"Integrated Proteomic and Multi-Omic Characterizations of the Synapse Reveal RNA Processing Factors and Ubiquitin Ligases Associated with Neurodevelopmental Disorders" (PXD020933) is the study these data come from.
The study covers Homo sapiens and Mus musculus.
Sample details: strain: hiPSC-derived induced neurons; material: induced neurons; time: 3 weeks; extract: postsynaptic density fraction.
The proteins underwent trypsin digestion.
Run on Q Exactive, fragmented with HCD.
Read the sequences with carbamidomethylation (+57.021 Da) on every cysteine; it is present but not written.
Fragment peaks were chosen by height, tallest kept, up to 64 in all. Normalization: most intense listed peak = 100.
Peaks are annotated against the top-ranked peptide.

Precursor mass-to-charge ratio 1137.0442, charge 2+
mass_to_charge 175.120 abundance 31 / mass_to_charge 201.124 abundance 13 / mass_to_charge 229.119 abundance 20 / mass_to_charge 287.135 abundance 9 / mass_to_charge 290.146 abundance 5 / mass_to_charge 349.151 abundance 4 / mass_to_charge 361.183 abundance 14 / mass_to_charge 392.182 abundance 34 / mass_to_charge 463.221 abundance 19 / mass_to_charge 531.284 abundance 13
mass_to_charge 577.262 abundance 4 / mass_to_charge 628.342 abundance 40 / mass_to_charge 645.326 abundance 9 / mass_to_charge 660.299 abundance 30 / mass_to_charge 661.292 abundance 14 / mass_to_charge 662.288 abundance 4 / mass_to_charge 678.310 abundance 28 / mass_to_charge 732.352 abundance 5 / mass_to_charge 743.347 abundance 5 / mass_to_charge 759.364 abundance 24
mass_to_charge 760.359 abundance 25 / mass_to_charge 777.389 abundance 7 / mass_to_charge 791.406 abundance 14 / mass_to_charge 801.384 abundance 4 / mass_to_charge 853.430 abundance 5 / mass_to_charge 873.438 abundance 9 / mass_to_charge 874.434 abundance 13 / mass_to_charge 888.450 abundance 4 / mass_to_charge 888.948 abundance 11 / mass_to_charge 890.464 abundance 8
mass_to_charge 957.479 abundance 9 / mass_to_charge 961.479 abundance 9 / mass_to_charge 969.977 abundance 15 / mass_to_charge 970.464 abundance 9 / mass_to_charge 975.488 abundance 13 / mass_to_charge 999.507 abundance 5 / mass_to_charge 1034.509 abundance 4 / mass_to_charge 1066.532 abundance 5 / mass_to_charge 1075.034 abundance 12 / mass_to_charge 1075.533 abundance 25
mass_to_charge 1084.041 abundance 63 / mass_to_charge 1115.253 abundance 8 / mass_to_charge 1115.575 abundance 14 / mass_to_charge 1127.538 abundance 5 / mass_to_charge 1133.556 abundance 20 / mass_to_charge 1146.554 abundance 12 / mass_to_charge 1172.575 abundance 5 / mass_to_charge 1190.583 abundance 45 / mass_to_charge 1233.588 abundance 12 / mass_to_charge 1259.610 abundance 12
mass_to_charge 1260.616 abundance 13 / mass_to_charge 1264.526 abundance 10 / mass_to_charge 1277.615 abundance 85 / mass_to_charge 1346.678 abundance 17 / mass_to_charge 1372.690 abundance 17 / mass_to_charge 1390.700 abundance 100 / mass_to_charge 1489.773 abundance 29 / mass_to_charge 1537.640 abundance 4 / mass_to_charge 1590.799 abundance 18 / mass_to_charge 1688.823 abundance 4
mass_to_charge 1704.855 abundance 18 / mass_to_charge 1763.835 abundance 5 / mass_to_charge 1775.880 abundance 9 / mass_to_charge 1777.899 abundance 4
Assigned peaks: y(1) at 175.120, y(2) at 290.146, y(3) at 361.183, b(2) at 229.119, b(3) at 392.182, b(4) at 463.221, b(5) at 577.262, b(6) at 678.310, b(8) at 890.464, b(10) at 1034.509, b(6)-H2O at 660.299, b(7)-H2O at 759.364, b(7)-NH3 at 760.359, b(8)-NH3 at 873.438, a(2) at 201.124, internal-ANT at 287.135, internal-YAN at 349.151
Proposed peptides:
1) DLYANTVLSGGTTMYPDIADR 0.99
Modifications: none
Elemental formula: C98H153N25O35S
Theoretical neutral mass: 2272.0682 Da
Precursor error: +2.5 ppm
From protein: Cytoskeletal beta-actin (Actb, O89054)
Location: 101-121
Taxon: Mus musculus